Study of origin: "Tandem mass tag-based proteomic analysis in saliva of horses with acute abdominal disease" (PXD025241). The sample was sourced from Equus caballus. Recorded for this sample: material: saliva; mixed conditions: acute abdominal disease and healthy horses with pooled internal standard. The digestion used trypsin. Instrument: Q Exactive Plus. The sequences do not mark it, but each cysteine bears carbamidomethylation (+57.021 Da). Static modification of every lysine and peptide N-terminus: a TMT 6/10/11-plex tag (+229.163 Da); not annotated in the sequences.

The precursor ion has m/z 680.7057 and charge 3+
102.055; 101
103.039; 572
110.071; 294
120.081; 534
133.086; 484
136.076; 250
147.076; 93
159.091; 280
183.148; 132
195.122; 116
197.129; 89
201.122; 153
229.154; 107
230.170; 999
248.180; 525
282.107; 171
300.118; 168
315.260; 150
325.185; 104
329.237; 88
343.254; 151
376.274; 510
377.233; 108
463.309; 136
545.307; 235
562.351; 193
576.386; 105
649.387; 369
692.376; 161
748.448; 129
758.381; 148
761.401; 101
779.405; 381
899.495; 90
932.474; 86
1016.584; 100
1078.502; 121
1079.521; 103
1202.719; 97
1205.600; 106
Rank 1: ISDFSPSDLTVSWK (very high, 99%)
Share of listed intensity explained: 53%
Cleavages seen: 9 of 13
Neutral mass: 2039.095 Da
Order not shown by the fragments: S2-D3, P6-D8, L9-T10
Identified fragments:
* 376.274 = y1 +K
* 562.351 = y2 +W
* 649.387 = y3 +S
* 748.448 = y4 +V
* 343.254 = b1 +I
* 545.307 = b3 +SD
* 692.376 = b4 +F
* 779.405 = b5 +S
* 1078.502 = b8 +PSD
* 761.401 = b5-H2O
* 315.260 = a1
* 282.107 = PSD-H2O internal
* 300.118 = PSD internal
* 120.081 = immonium F
* 159.091 = immonium W
* 230.170 = intact tag